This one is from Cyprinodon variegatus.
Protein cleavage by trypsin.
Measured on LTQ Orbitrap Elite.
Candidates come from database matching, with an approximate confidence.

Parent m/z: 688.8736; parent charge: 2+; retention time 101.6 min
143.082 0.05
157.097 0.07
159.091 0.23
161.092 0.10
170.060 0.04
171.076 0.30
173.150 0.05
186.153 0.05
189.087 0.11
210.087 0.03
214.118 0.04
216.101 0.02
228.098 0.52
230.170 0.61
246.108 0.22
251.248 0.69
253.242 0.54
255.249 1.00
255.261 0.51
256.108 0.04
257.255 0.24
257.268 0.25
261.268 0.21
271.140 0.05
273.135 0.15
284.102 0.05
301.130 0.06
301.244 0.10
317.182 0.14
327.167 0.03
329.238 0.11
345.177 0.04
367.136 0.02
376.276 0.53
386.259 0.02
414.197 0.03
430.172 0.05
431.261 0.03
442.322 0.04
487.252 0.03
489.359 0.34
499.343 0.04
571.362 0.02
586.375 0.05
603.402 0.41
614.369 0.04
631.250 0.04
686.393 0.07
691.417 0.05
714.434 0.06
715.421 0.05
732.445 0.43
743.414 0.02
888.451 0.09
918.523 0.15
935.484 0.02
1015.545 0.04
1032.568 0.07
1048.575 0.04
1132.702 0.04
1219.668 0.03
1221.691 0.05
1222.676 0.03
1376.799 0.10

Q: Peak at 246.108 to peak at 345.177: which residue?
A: The two peaks differ by 99.069; this matches valine (V), residue mass 99.068.

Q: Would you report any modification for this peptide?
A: Yes. What should be reported: a TMT 6/10/11-plex tag on K10.

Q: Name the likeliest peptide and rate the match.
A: TSGVNWENLK(tmt)
Posterior probability: 99%
Alternative assignments: none

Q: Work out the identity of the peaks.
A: y(1) (376.28) | y(2) (489.36) | y(3) (603.40) | y(4) (732.45) | y(5) (918.52) | y(6) (1032.57) | b(2) (189.09) | b(3) (246.11) | b(4) (345.18) | y(3)-NH3 (586.38) | y(4)-H2O (714.43) | y(4)-NH3 (715.42) | y(6)-NH3 (1015.55) | b(2)-H2O (171.08) | b(3)-H2O (228.10) | b(4)-H2O (327.17) | a(2) (161.09) | a(4) (317.18) | int(GVN) (271.14) | int(NWE) (430.17) | Imm-W (159.09) | cleaved tag (230.17)

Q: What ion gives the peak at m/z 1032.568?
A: m/z 1032.568 is assigned as y(6), that is, the last 6 residues (NWENLK), charge 1+.